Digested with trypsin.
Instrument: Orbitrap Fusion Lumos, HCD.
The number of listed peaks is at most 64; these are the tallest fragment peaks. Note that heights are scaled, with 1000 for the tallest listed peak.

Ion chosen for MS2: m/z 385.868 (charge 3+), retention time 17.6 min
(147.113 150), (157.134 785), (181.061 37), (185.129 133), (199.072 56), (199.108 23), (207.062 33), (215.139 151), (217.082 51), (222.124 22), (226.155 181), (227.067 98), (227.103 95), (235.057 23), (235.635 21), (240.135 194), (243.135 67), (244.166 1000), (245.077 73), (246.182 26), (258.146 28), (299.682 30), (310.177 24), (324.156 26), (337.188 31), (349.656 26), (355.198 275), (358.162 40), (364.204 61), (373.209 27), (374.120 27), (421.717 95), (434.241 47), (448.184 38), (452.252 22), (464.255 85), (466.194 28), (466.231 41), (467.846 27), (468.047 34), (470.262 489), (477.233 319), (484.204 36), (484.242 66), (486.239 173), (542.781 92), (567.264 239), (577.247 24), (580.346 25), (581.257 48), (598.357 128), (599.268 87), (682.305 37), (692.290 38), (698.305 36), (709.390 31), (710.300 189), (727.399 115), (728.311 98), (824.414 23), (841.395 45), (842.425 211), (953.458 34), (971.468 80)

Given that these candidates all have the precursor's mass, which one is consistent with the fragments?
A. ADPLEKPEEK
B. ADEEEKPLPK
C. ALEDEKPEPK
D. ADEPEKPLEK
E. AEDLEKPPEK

C, which is ALEDEKPEPK. b and y ions matched to peaks: 2 for A, 3 for B, 15 for C, 2 for D and 9 for E.

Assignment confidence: 0.99
Peak identities: 147.113 [y1], 157.134 [a2], 185.129 [b2], 199.108 [internal PE-CO], 215.139 [internal LE-CO], 217.082 [internal ED-CO], 226.155 [y2-H2O], 227.067 [internal ED-H2O], 227.103 [internal PE], 235.635 [y4²⁺], 240.135 [internal EK-H2O], 243.135 [internal LE], 244.166 [y2], 245.077 [internal ED], 258.146 [internal EK], 299.682 [y5²⁺], 324.156 [internal PEP], 355.198 [y3-H2O], 358.162 [internal LED], 364.204 [y6²⁺], 373.209 [y3], 374.120 [internal EDE], 421.717 [y7²⁺], 452.252 [y4-H2O], 470.262 [y4], 477.233 [y8-H2O²⁺], 484.242 [internal EKPE], 486.239 [y8²⁺], 542.781 [y9²⁺], 580.346 [y5-H2O], 598.357 [y5], 709.390 [y6-H2O], 727.399 [y6], 824.414 [y7-H2O], 842.425 [y7], 953.458 [y8-H2O], 971.468 [y8]